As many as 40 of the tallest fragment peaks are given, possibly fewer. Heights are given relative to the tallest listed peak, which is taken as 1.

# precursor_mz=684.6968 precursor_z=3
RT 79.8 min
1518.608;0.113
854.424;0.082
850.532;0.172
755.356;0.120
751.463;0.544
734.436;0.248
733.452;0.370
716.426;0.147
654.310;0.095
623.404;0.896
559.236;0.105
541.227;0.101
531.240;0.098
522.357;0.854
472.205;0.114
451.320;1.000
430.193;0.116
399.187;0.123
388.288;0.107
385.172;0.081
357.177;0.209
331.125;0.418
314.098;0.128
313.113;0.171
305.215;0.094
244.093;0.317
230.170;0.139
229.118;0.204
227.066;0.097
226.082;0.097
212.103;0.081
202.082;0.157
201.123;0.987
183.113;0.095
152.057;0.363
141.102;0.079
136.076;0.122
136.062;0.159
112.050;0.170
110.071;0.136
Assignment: DIQDSLTVSNEVQTAK(tmtpro) (99%)
Mods: a TMTpro tag on K16
Error: -1.0 ppm
Share of listed intensity explained: 77%
Protein: F-actin-capping protein subunit alpha-2 (Capza2, Q3T1K5)
Neutral mass: 2051.069 Da
Marked peaks:
y1 451.32
y2 522.36
y3 623.40
y4 751.46
y5 850.53
b2 229.12
b3 357.18
b4 472.21
b5 559.24
y4-H2O 733.45
y4-NH3 734.44
b5-H2O 541.23
b6-H2O 654.31
b7-H2O 755.36
b8-H2O 854.42
a2 201.12
a5 531.24
int. SN 202.08
int. QD 244.09
int. QDS-H2O 313.11
int. QDS 331.13
int. VSNE 430.19
whole tag 305.22

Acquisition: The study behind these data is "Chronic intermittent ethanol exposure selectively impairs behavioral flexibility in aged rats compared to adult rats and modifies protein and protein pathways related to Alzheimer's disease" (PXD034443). Organism: Rattus norvegicus. Recorded for this sample: material: hippocampus; time: young adult (8 weeks old at start); extract: phosphopeptide enrichment; tmt mix: ethanol gavage and water gavage rats; fraction: 10. Cleavage enzyme: trypsin. MS/MS acquired on Q Exactive HF.